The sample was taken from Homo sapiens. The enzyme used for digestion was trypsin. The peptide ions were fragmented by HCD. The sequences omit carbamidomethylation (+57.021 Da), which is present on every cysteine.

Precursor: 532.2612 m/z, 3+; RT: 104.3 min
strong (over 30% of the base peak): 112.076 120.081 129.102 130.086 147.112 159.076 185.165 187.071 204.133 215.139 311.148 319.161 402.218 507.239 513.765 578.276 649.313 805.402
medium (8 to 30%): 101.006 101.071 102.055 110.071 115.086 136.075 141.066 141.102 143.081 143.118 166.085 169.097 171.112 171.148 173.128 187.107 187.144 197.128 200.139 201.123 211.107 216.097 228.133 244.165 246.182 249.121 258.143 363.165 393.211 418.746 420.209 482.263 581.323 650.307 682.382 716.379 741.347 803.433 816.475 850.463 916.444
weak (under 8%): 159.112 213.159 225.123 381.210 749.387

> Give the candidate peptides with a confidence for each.
GEFTNLQGVAASTN[+0.9840]GK [secure]

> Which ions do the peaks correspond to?
y1 147.112, y2 204.133, y3 319.161, y4 420.209, y5 507.239, y6 578.276, y7 649.313, y9 805.402, b2 187.071, y1-H2O 129.102, y1-NH3 130.086, y2-NH3 187.107, a2 159.076, int GVA 228.133, int FTN 363.165, immonium Q 101.071, immonium E 102.055, immonium F 120.081

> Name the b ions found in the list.
b2.